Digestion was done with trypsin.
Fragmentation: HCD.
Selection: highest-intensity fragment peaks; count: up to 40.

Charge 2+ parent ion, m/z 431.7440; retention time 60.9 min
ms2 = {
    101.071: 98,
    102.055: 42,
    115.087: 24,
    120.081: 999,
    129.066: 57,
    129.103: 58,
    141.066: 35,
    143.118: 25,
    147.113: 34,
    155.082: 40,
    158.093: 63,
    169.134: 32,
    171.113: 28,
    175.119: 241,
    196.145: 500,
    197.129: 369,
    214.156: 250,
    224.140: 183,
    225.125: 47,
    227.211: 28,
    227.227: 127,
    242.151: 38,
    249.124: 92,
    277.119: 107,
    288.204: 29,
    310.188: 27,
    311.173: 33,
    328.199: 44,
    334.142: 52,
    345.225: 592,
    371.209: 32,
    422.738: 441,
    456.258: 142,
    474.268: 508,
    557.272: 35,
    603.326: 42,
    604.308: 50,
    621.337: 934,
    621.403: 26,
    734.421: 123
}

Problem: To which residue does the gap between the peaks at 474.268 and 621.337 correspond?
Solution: gap=147.069; residue=phenylalanine (F); residue mass=147.068

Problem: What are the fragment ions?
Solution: 175.119 y1, 288.204 y2, 345.225 y3, 474.268 y4, 621.337 y5, 311.173 y5^2, 734.421 y6, 242.151 b2, 158.093 y1-NH3, 328.199 y3-NH3, 456.258 y4-H2O, 603.326 y5-H2O, 604.308 y5-NH3, 224.140 b2-H2O, 225.125 b2-NH3, 371.209 b3-H2O, 557.272 b5-H2O, 101.071 a1, 214.156 a2, 422.738 prec-H2O^2, 143.118 internal GL-CO, 171.113 internal GL, 249.124 internal FE-CO, 277.119 internal FE, 334.142 internal FEG, 102.055 Imm-E, 120.081 Imm-F

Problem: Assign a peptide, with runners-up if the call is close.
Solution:
1. QLFEGLR 99%